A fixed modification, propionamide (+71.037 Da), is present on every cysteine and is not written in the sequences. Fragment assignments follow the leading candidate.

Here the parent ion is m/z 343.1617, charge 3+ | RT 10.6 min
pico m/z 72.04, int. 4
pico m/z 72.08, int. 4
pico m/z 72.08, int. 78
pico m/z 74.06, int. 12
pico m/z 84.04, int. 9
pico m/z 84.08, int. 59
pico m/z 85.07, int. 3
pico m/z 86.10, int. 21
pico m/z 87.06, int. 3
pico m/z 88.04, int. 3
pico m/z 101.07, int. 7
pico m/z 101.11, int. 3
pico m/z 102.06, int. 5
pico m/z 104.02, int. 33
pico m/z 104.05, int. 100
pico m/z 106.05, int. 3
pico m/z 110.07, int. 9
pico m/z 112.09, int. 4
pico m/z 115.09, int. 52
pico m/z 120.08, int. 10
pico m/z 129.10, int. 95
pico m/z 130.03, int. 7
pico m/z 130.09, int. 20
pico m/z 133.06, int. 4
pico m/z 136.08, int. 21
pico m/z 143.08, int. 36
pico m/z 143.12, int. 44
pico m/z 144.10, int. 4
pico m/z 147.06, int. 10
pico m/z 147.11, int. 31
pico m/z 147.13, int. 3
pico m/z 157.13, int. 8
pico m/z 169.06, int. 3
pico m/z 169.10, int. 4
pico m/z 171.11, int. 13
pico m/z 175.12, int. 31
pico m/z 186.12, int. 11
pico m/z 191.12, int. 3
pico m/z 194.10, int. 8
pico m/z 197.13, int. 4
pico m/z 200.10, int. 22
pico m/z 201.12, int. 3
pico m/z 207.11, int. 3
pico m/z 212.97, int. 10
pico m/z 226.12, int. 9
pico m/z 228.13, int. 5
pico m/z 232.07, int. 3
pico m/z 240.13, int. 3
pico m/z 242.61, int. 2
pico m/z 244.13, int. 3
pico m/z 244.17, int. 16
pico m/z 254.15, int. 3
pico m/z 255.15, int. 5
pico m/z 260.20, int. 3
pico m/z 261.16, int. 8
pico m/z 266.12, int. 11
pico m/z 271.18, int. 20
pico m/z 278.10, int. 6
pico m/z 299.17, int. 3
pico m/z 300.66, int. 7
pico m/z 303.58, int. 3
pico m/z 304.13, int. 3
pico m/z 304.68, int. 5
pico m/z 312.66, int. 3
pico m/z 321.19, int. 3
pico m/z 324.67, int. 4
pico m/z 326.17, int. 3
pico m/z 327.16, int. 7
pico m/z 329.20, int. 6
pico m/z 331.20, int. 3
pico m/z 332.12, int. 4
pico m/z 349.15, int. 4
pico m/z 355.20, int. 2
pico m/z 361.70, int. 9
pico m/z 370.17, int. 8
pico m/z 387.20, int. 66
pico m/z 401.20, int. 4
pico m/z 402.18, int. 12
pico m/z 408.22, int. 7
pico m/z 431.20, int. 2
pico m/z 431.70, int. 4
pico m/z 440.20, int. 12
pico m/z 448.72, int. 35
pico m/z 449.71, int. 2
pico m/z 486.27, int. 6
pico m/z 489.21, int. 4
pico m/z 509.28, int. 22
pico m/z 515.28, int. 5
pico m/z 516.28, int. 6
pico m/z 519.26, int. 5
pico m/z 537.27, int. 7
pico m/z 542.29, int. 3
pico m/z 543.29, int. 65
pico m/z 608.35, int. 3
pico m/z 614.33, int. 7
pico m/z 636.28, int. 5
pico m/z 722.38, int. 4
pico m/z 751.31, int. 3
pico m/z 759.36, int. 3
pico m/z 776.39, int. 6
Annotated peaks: y1 (147.11), y1^2 (74.06), y2 (261.16), y3 (408.22), y4 (537.27), y6 (722.38), y6^2 (361.70), y7^2 (448.72), y1-18 (129.10), y1-17 (130.09), y2-17 (244.13), y4-18 (519.26), y5-17^2 (324.67), y7-17^2 (440.20), a2 (278.10), CGKE internal (489.21), Imm-E-18 (84.04), Imm-K-17 (84.08), Imm-N (87.06), Imm-K (101.11), Imm-E (102.06), Imm-M (104.05), Imm-F (120.08)
Shortlist:
- MCGKEFNK (confidence 0.99)
Modified residues: only the fixed ones
Molecular formula: C43H70N12O13S2
Precursor mass error: +0.6 ppm
Matched intensity: 35%
Cleavages seen: 6 of 7
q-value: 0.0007
From protein: Calbindin (CALB1, P04467)
Taxon: Bos taurus
Precursor neutral mass: 1026.463 Da
Order not fixed by the main ion series: G3-K4

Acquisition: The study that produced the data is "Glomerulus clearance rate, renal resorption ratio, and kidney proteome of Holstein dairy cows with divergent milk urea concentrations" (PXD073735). The analysed material came from Bos taurus. Recorded for this sample: strain: German Holstein; material: kidney cortex and medulla; medium: total mixed ration, 15% crude protein. Proteins were proteolysed with trypsin. Tandem mass spectra were obtained on Q Exactive HF.